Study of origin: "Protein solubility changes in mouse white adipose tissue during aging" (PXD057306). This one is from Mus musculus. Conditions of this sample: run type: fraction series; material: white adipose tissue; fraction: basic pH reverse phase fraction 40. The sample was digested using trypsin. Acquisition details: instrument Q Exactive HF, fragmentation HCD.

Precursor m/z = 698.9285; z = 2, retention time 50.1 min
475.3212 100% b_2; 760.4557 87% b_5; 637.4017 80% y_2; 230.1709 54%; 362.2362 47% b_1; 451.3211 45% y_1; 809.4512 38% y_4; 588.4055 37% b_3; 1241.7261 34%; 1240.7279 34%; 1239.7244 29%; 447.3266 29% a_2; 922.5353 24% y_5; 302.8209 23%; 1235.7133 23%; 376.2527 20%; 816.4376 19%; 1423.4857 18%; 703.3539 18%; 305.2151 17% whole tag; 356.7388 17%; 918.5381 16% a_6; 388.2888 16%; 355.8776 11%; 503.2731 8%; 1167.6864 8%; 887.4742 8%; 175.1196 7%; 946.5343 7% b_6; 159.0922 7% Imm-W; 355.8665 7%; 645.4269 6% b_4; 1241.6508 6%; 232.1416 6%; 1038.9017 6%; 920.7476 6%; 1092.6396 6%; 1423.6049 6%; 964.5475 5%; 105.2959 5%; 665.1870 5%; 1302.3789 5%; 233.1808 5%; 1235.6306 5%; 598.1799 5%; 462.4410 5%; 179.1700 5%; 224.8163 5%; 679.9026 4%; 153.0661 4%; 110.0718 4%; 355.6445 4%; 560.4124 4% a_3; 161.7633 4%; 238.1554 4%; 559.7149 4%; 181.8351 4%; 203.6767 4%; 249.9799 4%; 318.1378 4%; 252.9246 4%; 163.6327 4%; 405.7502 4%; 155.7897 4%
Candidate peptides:
- (tmtpro)-GIIGDWK(tmtpro), probability 98%
Intensity explained: 52% | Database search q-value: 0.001 | From protein: Sulfotransferase 1E1 (Sult1e1, P49891) | Taxon: Mus musculus | Measured neutral mass: 1395.842 Da